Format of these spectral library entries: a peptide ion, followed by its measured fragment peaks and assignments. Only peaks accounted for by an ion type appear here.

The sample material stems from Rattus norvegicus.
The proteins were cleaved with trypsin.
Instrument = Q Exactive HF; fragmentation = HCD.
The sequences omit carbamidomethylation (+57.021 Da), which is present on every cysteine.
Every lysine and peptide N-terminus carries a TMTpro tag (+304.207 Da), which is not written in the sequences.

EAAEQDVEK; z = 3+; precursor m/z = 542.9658
173.092 / 3 "int. AE-CO"
187.108 / 16 "int. DV-CO"
201.087 / 7 "int. AE"
215.103 / 4 "int. DV"
216.098 / 3 "int. QD-CO"
240.098 / 20 "int. EQ-H2O"
244.093 / 16 "int. QD"
258.108 / 3 "int. EQ"
281.679 / 3 "y2-H2O 2+"
305.214 / 23 "whole tag"
406.262 / 9 "a1"
434.257 / 54 "b1"
451.320 / 67 "y1"
477.299 / 8 "a2"
487.284 / 3 "b2-H2O"
505.294 / 100 "b2"
548.336 / 18 "a3"
558.321 / 3 "b3-H2O"
562.352 / 19 "y2-H2O"
576.331 / 97 "b3"
580.362 / 64 "y2"
677.379 / 9 "a4"
679.431 / 9 "y3"
705.373 / 43 "b4"
794.456 / 6 "y4"
833.431 / 4 "b5"
948.458 / 21 "b6"
Confidence: near certain

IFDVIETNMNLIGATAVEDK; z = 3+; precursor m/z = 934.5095
120.081 / 34 "immonium F"
212.103 / 12 "int. GAT-H2O"
230.113 / 7 "int. GAT"
305.214 / 30 "whole tag"
418.299 / 25 "b1"
451.320 / 100 "y1"
565.365 / 10 "b2"
566.348 / 16 "y2"
680.393 / 42 "b3"
695.389 / 14 "y3"
779.462 / 55 "b4"
794.456 / 10 "y4"
892.545 / 26 "b5"
1021.588 / 16 "b6"
Confidence: very likely

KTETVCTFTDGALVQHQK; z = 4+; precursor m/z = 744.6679
120.081 / 27 "immonium F"
266.125 / 17 "int. QH"
274.104 / 9 "int. TDG"
305.215 / 28 "whole tag"
358.723 / 25 "y3 2+"
369.262 / 9 "b1 2+"
414.238 / 12 "y4-NH3 2+"
451.320 / 100 "y1"
484.307 / 20 "b3 2+"
534.832 / 37 "b4 2+"
561.370 / 13 "y2-H2O"
562.353 / 35 "y2-NH3"
579.379 / 72 "y2"
584.366 / 51 "b5 2+"
664.381 / 44 "b6 2+"
705.900 / 30 "b7-H2O 2+"
714.905 / 48 "b7 2+"
716.438 / 55 "y3"
737.517 / 8 "b1"
779.434 / 12 "b8-H2O 2+"
788.439 / 26 "b8 2+"
826.488 / 10 "y4-H2O"
827.469 / 19 "y4-NH3"
829.959 / 7 "b9-H2O 2+"
838.963 / 12 "b9 2+"
844.498 / 13 "y4"
896.477 / 23 "b10 2+"
924.988 / 53 "b11 2+"
943.566 / 11 "y5"
960.506 / 28 "b12 2+"
Confidence: near certain

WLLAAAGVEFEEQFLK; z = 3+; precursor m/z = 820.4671
120.081 / 46 "immonium F"
143.082 / 5 "int. AA"
157.097 / 8 "int. GV"
200.103 / 6 "int. AAG"
228.134 / 5 "int. AGV"
229.118 / 7 "int. VE"
240.098 / 12 "int. EQ-H2O"
241.082 / 17 "int. EE-H2O"
248.139 / 3 "int. QF-CO"
249.123 / 19 "int. EF-CO"
258.108 / 8 "int. EQ"
259.092 / 8 "int. EE"
259.107 / 10 "int. EF-H2O"
276.134 / 4 "int. QF"
277.118 / 22 "int. EF"
286.139 / 4 "int. GVE"
305.214 / 21 "whole tag"
357.177 / 4 "int. AGVE"
388.150 / 6 "int. EFE-H2O"
405.177 / 3 "int. EQF"
406.161 / 8 "int. EFE"
451.319 / 100 "y1"
463.298 / 14 "a1"
491.294 / 42 "b1"
564.404 / 58 "y2"
576.384 / 5 "a2"
604.378 / 63 "b2"
689.466 / 5 "a3"
711.472 / 25 "y3"
717.462 / 68 "b3"
760.502 / 4 "a4"
788.499 / 64 "b4"
822.503 / 5 "y4-NH3"
839.531 / 4 "y4"
859.535 / 39 "b5"
930.573 / 19 "b6"
968.573 / 4 "y5"
987.594 / 38 "b7"
1086.661 / 7 "b8"
1215.704 / 6 "b9"
Confidence: near certain